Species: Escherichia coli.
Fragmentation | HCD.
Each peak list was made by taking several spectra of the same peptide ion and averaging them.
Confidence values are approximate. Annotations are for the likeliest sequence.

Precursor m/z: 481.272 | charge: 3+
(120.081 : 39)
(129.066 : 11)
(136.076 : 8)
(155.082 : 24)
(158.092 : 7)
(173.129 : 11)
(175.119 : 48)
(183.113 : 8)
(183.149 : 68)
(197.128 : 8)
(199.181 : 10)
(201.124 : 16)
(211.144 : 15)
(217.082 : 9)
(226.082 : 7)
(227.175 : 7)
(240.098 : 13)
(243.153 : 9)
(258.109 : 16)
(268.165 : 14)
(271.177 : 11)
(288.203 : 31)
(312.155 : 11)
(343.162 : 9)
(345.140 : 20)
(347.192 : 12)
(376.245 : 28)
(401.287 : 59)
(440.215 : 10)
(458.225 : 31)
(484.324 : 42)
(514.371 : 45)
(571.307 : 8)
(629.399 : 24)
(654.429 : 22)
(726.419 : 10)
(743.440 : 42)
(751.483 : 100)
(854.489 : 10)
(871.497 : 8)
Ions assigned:
401.29: y3
175.12: y1
514.37: y4
743.44: y6
458.23: b4
288.20: y2
629.40: y5
345.14: int(SEQ)
258.11: int(EQ)
201.12: b2
240.10: int(EQ-H2O)
173.13: a2
312.16: b3-H2O
271.18: y2-NH3
726.42: y6-NH3
199.18: int(LL-CO)
440.22: b4-H2O
217.08: int(SE)
343.16: int(NDL)
183.11: b2-H2O
571.31: b5
871.50: y7
227.18: int(LL)
158.09: y1-NH3
Suggested sequence: LSEQIQNDLLLR 99%
Formula: C62H108N18O21 | Calculated monoisotopic mass: 1440.7936 Da | Matched intensity: 53% | Bonds covered: 9 of 11 | Species: Escherichia coli | Order not fixed by the main ion series: L1-S2, E3-Q4